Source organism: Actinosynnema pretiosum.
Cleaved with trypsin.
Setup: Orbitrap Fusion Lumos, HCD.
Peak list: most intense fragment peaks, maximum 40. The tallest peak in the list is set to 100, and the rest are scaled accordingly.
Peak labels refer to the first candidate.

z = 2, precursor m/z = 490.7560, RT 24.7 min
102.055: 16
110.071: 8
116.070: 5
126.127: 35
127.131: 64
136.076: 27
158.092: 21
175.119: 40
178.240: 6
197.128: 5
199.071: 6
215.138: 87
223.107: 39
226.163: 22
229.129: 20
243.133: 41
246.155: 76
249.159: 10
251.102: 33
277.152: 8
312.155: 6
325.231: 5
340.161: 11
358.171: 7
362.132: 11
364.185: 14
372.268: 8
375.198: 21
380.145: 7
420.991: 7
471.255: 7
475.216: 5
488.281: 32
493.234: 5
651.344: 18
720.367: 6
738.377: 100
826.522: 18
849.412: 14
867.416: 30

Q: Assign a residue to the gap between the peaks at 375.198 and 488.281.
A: They sit 113.083 apart, and that matches leucine or isoleucine (L/I) (residue mass 113.084).

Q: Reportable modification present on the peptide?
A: No reportable modification.

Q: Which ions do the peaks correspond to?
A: y1 175.119, y2 246.155, y3 375.198, y4 488.281, y5 651.344, y6 738.377, y7 867.416, b2 243.133, y1-NH3 158.092, y2-NH3 229.129, y3-NH3 358.171, y4-NH3 471.255, y6-H2O 720.367, y7-H2O 849.412, b3-H2O 312.155, b4-H2O 475.216, a2 215.138, internal-SY-CO 223.107, internal-YL-CO 249.159, internal-SY 251.102, internal-YL 277.152, internal-ESY-H2O 362.132, internal-SYL 364.185, internal-ESY 380.145, Imm-E 102.055, Imm-Y 136.076

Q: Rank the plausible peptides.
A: LESYLEAR
ID confidence: almost certain, 99%